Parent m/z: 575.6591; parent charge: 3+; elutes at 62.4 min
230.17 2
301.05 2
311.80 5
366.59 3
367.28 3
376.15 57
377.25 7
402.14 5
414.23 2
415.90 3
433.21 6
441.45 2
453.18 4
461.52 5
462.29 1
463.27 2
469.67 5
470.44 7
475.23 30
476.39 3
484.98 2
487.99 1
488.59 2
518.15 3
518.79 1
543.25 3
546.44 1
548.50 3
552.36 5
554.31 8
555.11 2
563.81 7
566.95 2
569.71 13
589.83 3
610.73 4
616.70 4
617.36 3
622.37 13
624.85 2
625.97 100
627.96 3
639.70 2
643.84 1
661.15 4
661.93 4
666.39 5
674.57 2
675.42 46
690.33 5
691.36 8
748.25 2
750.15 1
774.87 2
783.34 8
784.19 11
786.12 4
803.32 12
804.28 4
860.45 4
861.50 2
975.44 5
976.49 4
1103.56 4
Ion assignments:
376.15 y1
475.23 y2
622.37 y3
433.21 y5++
518.15 y7++
414.23 b2
543.25 b3
690.33 b4
803.32 b5
402.14 b5++
860.45 b6
975.44 b7
1103.56 b8
552.36 b8++
625.97 b9++
675.42 b10++
616.70 b9-H2O++
569.71 p-H2O+++
377.25 y1 13C
476.39 y2 13C
804.28 b5 13C
861.50 b6 13C
Candidate sequences:
1. [+229.1629]-LAEFLGDQM[+15.9949]VK[+229.1629]	0.99
Molecular formula: C72[13C]8H131N15[15N]2O22S
Intensity explained: 70%
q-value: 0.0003
From protein: DNA polymerase epsilon catalytic subunit A (POLE, Q07864)
Measured neutral mass: 1723.955 Da
Residues whose order the peaks leave open: L1-A2

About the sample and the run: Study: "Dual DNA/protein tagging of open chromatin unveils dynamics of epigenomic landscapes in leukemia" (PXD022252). organism=Homo sapiens. Digestion protease: trypsin. The instrument was LTQ Orbitrap, and the fragmentation method was CID. The fragment scans are low resolution (about ±0.5 m/z).